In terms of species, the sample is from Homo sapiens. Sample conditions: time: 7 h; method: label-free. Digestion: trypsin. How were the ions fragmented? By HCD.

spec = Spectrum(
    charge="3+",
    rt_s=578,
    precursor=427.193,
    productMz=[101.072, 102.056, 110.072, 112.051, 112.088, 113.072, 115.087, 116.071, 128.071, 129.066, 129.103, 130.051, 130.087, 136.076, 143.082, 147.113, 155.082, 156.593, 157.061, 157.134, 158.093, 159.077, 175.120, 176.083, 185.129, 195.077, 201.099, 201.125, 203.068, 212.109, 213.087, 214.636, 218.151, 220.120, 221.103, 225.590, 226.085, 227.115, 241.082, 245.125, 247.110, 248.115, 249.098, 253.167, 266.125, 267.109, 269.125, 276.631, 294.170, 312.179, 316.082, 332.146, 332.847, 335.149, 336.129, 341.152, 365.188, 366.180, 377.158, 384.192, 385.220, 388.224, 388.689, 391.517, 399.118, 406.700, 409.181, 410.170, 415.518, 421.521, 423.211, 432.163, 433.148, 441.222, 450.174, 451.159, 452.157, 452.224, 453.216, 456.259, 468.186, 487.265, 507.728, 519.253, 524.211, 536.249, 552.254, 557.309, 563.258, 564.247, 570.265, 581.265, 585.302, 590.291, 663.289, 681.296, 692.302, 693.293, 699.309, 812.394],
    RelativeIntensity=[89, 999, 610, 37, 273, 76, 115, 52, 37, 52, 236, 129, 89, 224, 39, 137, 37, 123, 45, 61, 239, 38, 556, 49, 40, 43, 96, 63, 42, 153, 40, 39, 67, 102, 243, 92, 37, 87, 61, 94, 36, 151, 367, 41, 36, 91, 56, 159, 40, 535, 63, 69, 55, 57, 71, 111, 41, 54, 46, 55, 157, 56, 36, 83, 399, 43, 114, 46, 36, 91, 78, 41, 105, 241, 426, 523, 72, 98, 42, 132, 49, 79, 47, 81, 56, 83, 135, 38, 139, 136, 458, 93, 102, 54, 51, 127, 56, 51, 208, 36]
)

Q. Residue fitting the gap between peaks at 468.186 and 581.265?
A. The residue matching the gap of 113.079 is leucine or isoleucine (L/I), residue mass 113.084.

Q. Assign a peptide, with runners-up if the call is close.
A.
1) QHSDLEEEHR, 99%

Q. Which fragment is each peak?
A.
ion	m/z
a1	101.072
Imm-E	102.056
Imm-H	110.072
Imm-R-NH3	112.088
y2^2+	156.593
y1-NH3	158.093
y1	175.120
internal SD	203.068
y3-H2O^2+	212.109
b4-H2O^2+	225.590
b4-NH3^2+	226.085
b2-H2O	248.115
b2-NH3	249.098
b2	266.125
internal EH	267.109
y4-H2O^2+	276.631
y2-H2O	294.170
y2	312.179
b3-H2O	335.149
b3-NH3	336.129
y5-H2O^2+	341.152
y6^2+	406.700
prec-NH3^3+	421.521
y3-H2O	423.211
y3	441.222
b4-H2O	450.174
b4-NH3	451.159
b4	468.186
y8^2+	507.728
y4-H2O	552.254
b5-H2O	563.258
b5-NH3	564.247
y4	570.265
b5	581.265
y5-H2O	681.296
b6-H2O	692.302
y5	699.309
y6	812.394

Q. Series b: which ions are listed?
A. b2, b4 and b5.

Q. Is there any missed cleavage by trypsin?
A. None were missed.

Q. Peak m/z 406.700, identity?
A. That peak, m/z 406.700, is y6^2+: the last 6 residues (LEEEHR), charge 2+.